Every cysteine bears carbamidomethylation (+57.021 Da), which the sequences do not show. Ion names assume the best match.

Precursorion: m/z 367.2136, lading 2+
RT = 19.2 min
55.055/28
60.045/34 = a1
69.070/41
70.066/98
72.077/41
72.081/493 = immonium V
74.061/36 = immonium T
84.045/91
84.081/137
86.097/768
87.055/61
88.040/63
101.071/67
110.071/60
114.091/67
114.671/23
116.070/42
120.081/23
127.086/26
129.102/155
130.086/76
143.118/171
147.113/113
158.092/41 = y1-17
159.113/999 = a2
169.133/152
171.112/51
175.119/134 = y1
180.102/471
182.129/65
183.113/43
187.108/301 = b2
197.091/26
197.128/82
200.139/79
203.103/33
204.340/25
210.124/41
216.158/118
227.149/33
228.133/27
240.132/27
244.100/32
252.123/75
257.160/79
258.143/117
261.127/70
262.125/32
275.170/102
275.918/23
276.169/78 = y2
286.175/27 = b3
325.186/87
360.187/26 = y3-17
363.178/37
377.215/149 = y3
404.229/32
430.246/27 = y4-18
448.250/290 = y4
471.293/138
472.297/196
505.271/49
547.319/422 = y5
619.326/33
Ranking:
1. SVVATTR (prob. 0.99)
Monoisotopic mass: 732.4130 Da
Precursor error: -0.5 ppm
Source protein: Zinc finger CCCH-type antiviral protein 1 (ZC3HAV1, Q7Z2W4)
Position in protein: 63-69
Species: Homo sapiens
Order not shown by the fragments: S1-V2

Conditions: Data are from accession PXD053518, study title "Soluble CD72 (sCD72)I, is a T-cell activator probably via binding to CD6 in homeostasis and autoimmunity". The material is from Homo sapiens. Sample conditions: material: activated CD4+ T cells; clinical group: healthy; extract: anti-V5 immunoprecipitation, in-gel tryptic digest. The protein sample was treated with trypsin for digestion. Spectra were recorded on Q Exactive HF using HCD fragmentation.